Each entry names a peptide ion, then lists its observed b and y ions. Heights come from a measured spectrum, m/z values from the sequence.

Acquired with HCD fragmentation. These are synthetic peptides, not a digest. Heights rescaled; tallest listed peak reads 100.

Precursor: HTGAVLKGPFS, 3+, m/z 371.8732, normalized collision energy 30
106.050	100	y1+
239.114	69	b2+
367.172	87	b4+
374.224	8	y7++
382.724	30	b8++
431.251	12	b9++
438.253	22	y9++
466.241	48	b5+
535.287	23	y5+
579.325	28	b6+
648.372	9	y6+

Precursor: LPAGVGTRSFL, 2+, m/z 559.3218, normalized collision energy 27
132.102	1	y1+
211.144	10	b2+
279.170	1	y2+
282.181	5	b3+
339.203	3	b4+
366.202	1	y3+
376.724	1	b8++
390.224	1	y7++
418.735	1	y8++
420.240	1	b9++
438.271	6	b5+
454.253	1	y9++
493.775	8	b10++
495.293	1	b6+
502.780	100	y10++
522.303	1	y4+
596.340	1	b7+
623.351	2	y5+
680.373	19	y6+
752.441	1	b8+
779.441	3	y7+
836.462	14	y8+
839.473	1	b9+
907.500	19	y9+
986.542	1	b10+
1004.552	5	y10+

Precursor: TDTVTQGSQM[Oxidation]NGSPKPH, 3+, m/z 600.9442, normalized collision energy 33
156.077	25	y1+
217.082	87	b2+
239.642	4	y4++
253.130	100	y2+
283.158	2	y5++
311.669	1	y6++
318.130	62	b3+
368.690	2	y7++
381.224	7	y3+
417.198	9	b4+
442.208	8	y8++
478.277	49	y4+
506.237	4	y9++
518.246	6	b5+
549.753	7	y10++
565.309	13	y5+
578.264	31	y11++
622.331	21	y6+
642.294	12	y12++
646.304	1	b6+
692.817	53	y13++
736.374	25	y7+
742.352	8	y14++
792.875	7	y15++
850.389	3	y16++
883.409	17	y8+
1011.468	3	y9+
1098.500	4	y10+
1155.521	19	y11+
1384.627	2	y13+

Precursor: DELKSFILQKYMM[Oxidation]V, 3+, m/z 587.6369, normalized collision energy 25
118.086	65	y1+
245.077	50	b2+
265.122	25	y2+
358.161	24	b3+
396.162	11	y3+
408.193	10	y6++
417.224	11	b7++
464.735	33	y7++
473.766	19	b8++
537.795	23	b9++
683.374	38	b11++
687.320	34	y5+
720.356	61	b6+
748.895	56	b12++
758.917	29	y12++
815.379	67	y6+
822.412	54	b13++
823.438	11	y13++
833.440	100	b7+
928.463	41	y7+
946.524	20	b8+
1074.583	18	b9+

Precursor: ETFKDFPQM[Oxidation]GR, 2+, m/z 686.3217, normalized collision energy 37
175.119	27	y1+
231.098	33	b2+
232.140	17	y2+
379.176	5	y3+
497.742	15	y8++
507.234	8	y4+
571.277	4	y9++
604.287	100	y5+
621.288	20	b5+
751.356	68	y6+
768.356	8	b6+
866.383	75	y7+
994.477	19	y8+
1141.546	6	y9+

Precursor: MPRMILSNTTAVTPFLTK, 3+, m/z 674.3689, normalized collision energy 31
147.113	10	y1+
248.160	18	y2+
303.186	6	y5++
315.167	5	b5++
353.710	3	y6++
361.245	13	y3+
371.709	3	b6++
385.202	5	b3+
415.225	5	b7++
472.246	9	b8++
508.313	5	y4+
516.242	4	b4+
522.770	15	b9++
573.294	2	b10++
605.366	100	y5+
608.812	3	b11++
629.326	28	b5+
706.413	80	y6+
742.410	42	b6+
757.397	2	b14++
805.482	83	y7+
829.442	31	b7+
876.519	91	y8+
943.485	39	b8+
977.567	48	y9+
1044.533	11	b9+
1078.614	8	y10+
1145.581	4	b10+
1192.657	2	y11+
1216.618	8	b11+
1279.689	1	y12+
1416.734	1	b13+

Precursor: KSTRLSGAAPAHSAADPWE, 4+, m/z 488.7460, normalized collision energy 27
148.060	74	y1+
159.095	70	b3++
334.140	4	y2+
393.219	4	b12+++
401.233	2	b8++
422.230	3	b13+++
431.193	4	y3+
436.751	3	b9++
469.588	4	b15+++
507.930	100	b16+++
520.796	3	b11++
540.281	13	b17+++
589.325	6	b12++
602.308	7	b18+++
632.841	2	b13++
668.360	6	b14++
703.879	4	b15++
761.392	95	b16++
809.918	34	b17++
872.495	4	b9+

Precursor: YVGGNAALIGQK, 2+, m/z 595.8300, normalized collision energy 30
147.113	6	y1+
263.139	28	b2+
275.171	2	y2+
320.160	4	b3+
332.193	21	y3+
377.182	1	b4+
436.253	1	y9++
445.277	14	y4+
464.764	1	y10++
491.225	1	b5+
514.298	3	y11++
558.361	9	y5+
562.262	1	b6+
629.398	12	y6+
700.435	8	y7+
814.478	4	y8+
871.500	8	y9+
928.521	100	y10+
1027.589	6	y11+

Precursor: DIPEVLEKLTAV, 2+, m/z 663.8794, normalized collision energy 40
118.086	19	y1+
189.123	29	y2+
229.118	16	b2+
290.171	7	y3+
326.171	100	b3+
403.255	2	y4+
455.214	6	b4+
531.350	22	y5+
549.824	14	y10++
554.282	6	b5+
660.393	17	y6+
667.366	1	b6+
773.477	20	y7+
872.545	14	y8+
1001.588	7	y9+
1037.588	2	b9+
1098.641	2	y10+

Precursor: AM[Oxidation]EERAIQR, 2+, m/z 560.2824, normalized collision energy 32
175.119	75	y1+
219.080	17	b2+
303.178	17	y2+
322.204	31	y5++
386.725	100	y6++
451.246	12	y7++
487.299	19	y4+
945.446	24	b8+